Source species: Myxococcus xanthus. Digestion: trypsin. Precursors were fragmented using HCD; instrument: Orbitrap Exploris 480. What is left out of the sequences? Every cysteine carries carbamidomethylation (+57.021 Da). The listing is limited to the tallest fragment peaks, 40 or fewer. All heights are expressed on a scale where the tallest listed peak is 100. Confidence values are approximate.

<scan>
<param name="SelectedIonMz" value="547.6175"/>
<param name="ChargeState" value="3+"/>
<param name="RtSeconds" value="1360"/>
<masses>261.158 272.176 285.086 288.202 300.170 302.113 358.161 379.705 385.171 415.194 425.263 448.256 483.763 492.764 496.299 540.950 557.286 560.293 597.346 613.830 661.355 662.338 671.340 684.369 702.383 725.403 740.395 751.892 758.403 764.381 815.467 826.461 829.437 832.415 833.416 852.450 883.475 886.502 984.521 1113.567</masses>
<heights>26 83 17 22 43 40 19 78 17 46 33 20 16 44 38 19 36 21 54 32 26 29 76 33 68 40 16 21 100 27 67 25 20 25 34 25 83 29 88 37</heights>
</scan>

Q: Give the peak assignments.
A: 288.202 is y2; 425.263 is y3; 496.299 is y4; 597.346 is y5; 725.403 is y6; 826.461 is y7; 883.475 is y8; 984.521 is y9; 492.764 is y9 2+; 1113.567 is y10; 557.286 is y10 2+; 613.830 is y11 2+; 671.340 is y12 2+; 764.381 is y13 2+; 300.170 is b2; 415.194 is b3; 483.763 is y9-H2O 2+; 662.338 is y12-H2O 2+; 272.176 is a2; 302.113 is int. WD; 358.161 is int. DLE

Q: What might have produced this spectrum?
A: IWDLETGTQTAHIR
Reliability: firm
Could also be: nothing close

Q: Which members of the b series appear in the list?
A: b2 and b3.

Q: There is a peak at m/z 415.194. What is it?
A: Peak m/z 415.194 -> b3: the first 3 residues (IWD), charge 1+.